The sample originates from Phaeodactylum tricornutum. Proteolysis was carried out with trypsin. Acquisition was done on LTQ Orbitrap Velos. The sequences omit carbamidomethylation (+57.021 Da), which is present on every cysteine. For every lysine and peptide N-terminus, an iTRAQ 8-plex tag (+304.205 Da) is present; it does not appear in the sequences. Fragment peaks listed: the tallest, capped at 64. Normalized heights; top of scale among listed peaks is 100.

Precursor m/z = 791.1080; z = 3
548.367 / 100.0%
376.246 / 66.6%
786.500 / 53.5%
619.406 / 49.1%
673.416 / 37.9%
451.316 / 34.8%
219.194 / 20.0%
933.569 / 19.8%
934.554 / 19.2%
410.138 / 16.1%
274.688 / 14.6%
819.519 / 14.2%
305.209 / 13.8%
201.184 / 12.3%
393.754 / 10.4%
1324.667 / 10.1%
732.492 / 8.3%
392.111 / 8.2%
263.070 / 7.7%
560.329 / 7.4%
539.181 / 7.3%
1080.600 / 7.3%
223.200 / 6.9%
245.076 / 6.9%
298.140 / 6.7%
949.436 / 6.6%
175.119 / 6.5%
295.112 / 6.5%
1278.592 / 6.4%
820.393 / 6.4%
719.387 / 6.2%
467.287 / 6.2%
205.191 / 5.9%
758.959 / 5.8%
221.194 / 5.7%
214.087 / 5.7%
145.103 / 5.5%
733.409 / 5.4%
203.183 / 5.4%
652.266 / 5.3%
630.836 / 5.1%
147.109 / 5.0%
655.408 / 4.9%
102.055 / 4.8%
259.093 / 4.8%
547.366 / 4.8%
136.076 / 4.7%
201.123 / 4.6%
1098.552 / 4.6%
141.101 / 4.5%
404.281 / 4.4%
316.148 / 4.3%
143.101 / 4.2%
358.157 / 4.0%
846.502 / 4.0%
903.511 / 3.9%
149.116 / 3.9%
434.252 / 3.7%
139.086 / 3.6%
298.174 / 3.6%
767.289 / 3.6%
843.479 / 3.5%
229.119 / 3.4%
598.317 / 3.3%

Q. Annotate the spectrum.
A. 451.32 [y1 +K], 548.37 [y2 +P], 274.69 [y2 2+], 619.41 [y3 +A], 732.49 [y4 +I], 819.52 [y5 +S], 934.55 [y6 +D], 376.25 [b1 +A], 560.33 [b3 +PS], 673.42 [b4 +I], 786.50 [b5 +I], 933.57 [b6 +F], 1080.60 [b7 +M[Oxidation]], 1324.67 [b9 +DE], 655.41 [b4-H2O], 201.12 [int. SI], 229.12 [int. LD], 245.08 [int. DE], 263.07 [int. M[Oxidation]D], 295.11 [int. FM[Oxidation]], 298.14 [int. LDS-H2O], 298.17 [int. PSI], 316.15 [int. LDS], 358.16 [int. DEL], 392.11 [int. M[Oxidation]DE], 410.14 [int. FM[Oxidation]D], 539.18 [int. FM[Oxidation]DE], 102.06 [imm E], 305.21 [tag ion]

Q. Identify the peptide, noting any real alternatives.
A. APSIIFM[Oxidation]DELDSIAPK (prob. 0.99)

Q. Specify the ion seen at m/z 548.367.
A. m/z 548.367 is assigned as y2, that is, the last 2 residues (PK), charge 1+.

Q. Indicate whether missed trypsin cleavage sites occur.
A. Zero missed sites.

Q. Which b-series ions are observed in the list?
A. b1, b3, b4, b5, b6, b7 and b9.

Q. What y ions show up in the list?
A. y1, y2, y3, y4, y5 and y6.